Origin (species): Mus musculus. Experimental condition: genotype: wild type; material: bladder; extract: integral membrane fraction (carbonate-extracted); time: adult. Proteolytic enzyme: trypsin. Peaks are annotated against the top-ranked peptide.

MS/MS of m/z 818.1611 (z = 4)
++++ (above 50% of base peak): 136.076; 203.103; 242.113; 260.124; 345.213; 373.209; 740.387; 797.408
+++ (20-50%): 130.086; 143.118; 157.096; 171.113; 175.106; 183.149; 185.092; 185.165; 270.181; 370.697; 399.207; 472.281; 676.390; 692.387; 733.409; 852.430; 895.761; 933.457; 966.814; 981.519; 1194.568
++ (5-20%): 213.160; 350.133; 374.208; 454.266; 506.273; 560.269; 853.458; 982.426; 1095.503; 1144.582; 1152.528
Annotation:
* 242.11 = b3-H2O
* 345.21 = a4
* 797.41 = y6
* 260.12 = b3
* 136.08 = immonium Y
* 373.21 = b4
* 203.10 = b2
* 733.41 = y6-CH4SO
* 175.11 = a2
* 143.12 = int(GI-CO)
* 399.21 = y6 2+
* 933.46 = y25 3+
* 852.43 = y14 2+
* 270.18 = int(GIV)
* 895.76 = y24 3+
* 185.17 = int(IV-CO)
* 185.09 = b2-H2O
* 171.11 = int(GI)
* 472.28 = b5
* 157.10 = int(GV)
* 374.21 = int(PIY)
* 350.13 = int(YEG)
* 506.27 = y4
* 454.27 = b5-H2O
* 213.16 = int(IV)
* 1144.58 = y9
* 560.27 = int(PIYEG)
Sequences that fit:
* TTGIVLDSGDGVTHNVPIYEGYALPH[Carbamidomethyl]AIM[Oxidation]R (prob. 0.20)
* TTGIVLDSGDGVTHNVPIYE[Carbamidomethyl]GYALPHAIM[Oxidation]R (prob. 0.10)
The site of the modification is ambiguous.